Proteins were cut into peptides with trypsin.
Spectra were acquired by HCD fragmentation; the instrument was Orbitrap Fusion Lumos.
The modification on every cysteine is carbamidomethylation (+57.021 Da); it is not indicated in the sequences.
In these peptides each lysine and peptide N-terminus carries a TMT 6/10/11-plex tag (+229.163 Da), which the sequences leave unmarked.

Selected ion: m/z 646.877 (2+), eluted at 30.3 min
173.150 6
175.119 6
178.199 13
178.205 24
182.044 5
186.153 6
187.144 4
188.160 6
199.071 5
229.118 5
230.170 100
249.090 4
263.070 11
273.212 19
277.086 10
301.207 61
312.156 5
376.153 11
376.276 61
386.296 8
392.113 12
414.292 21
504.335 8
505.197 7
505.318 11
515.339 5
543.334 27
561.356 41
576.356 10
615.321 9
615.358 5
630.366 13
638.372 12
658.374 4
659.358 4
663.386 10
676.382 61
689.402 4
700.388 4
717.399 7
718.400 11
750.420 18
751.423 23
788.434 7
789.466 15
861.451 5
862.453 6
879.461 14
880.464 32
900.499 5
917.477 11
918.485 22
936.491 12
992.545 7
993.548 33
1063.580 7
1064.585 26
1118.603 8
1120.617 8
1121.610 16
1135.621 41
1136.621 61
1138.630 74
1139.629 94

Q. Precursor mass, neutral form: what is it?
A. Using (m/z − 1.00728) × 2, the mass is 1291.739 Da.

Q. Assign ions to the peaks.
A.
376.28  y1
505.32  y2
576.36  y3
663.39  y4
750.42  y5
879.46  y6
992.55  y7
301.21  b1
414.29  b2
543.33  b3
630.37  b4
717.40  b5
788.43  b6
917.48  b7
861.45  y6-H2O
273.21  a1
386.30  a2
515.34  a3
689.40  a5
230.17  tag ion

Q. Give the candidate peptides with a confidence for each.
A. AIESSAEK
Chance of being right: 0.99

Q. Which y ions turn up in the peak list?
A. y1, y2, y3, y4, y5, y6 and y7.